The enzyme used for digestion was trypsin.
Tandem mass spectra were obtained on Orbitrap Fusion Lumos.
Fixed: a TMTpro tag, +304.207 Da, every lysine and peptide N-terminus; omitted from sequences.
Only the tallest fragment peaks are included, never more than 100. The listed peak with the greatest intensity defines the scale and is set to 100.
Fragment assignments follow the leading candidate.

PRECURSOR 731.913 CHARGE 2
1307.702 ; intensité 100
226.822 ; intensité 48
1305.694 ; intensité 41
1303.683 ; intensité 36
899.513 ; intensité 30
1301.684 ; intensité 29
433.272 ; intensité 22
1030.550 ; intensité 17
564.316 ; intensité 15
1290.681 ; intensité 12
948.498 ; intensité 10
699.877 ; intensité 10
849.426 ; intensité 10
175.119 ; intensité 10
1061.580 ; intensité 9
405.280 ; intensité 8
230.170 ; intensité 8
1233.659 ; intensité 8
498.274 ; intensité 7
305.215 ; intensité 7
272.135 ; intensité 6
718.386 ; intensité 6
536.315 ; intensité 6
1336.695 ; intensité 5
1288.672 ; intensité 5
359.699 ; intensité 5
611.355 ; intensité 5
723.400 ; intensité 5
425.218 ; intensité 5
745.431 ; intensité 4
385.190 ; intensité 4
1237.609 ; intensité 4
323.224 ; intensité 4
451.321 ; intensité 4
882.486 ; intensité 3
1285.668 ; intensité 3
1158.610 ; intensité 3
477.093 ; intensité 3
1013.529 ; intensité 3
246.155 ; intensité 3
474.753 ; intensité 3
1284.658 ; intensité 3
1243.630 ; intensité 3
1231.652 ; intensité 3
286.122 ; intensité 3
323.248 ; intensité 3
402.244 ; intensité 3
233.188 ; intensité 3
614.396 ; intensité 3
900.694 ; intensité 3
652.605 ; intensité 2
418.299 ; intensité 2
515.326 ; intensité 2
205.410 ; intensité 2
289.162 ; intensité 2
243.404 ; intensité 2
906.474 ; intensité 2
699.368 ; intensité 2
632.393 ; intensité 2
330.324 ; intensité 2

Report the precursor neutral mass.
1461.811 Da, the result of (m/z minus 1.00728) times 2.

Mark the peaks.
* 175.119 = y1
* 289.162 = y2
* 402.244 = y3
* 515.326 = y4
* 614.396 = y5
* 745.431 = y6
* 899.513 = y8
* 1030.550 = y9
* 433.272 = b1
* 564.316 = b2
* 718.386 = b4
* 849.426 = b5
* 948.498 = b6
* 1061.580 = b7
* 272.135 = y2-NH3
* 882.486 = y8-NH3
* 1013.529 = y9-NH3
* 405.280 = a1
* 536.315 = a2
* 723.400 = prec-NH3²⁺
* 286.122 = internal-MPG
* 385.190 = internal-PGMV
* 498.274 = internal-PGMVL
* 611.355 = internal-PGMVLI
* 305.215 = cleaved tag

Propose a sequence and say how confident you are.
QMPGMVLINR, probability 0.99

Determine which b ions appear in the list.
b1, b2, b4, b5, b6 and b7.

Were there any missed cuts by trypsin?
No site was missed.

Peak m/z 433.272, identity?
m/z 433.272: b1, the first residue (Q), charge 1+.

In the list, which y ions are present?
y1, y2, y3, y4, y5, y6, y8 and y9.